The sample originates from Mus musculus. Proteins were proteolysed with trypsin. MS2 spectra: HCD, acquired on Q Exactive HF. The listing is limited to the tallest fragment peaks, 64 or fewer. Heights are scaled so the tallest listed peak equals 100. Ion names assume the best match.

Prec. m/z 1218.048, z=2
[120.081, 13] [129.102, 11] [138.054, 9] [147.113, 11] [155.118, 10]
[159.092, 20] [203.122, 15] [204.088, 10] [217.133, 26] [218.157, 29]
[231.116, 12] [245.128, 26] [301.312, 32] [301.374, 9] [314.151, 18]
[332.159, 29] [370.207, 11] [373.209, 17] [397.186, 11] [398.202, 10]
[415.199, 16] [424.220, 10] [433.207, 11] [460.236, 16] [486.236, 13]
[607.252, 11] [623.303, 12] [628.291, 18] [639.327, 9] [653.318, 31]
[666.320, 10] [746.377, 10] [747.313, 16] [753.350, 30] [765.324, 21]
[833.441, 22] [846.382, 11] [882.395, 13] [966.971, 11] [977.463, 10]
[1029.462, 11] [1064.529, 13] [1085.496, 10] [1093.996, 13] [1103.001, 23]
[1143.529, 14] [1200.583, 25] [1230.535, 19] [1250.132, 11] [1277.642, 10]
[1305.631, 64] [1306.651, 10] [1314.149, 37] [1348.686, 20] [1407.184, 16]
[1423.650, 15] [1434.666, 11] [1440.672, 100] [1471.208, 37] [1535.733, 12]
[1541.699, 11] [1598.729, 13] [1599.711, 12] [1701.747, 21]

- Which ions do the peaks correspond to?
  147.113 = y1 +K | 424.220 = y3 +NY | 666.320 = y5 +NQ | 753.350 = y6 +S | 882.395 = y7 +E | 1029.462 = y8 +F | 1230.535 = y10 +SN | 1440.672 = y12 +PL | 1541.699 = y13 +T | 1598.729 = y14 +G | 1701.747 = y15 +C | 1103.001 = y20++ | 231.116 = b2 +VM | 129.102 = y1-H2O | 1423.650 = y12-NH3 | 1093.996 = y20-H2O++ | 203.122 = a2 | 314.151 = int(PFS-H2O) | 332.159 = int(PFS) | 433.207 = int(PFST) | 607.252 = int(PFSTAC) | 120.081 = imm F

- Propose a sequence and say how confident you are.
  1. VMPFSTACGTPLSNFESNQNYK [98%]

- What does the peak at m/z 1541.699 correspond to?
  m/z 1541.699: y13, the last 13 residues (TPLSNFESNQNYK), charge 1+.

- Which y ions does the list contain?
  y1, y3, y5, y6, y7, y8, y10, y12, y13, y14, y15 and y20.

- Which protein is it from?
  Isoleucine--tRNA ligase, cytoplasmic (Iars1, Q8BU30), residues 178 to 199.

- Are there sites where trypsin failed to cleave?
  None present.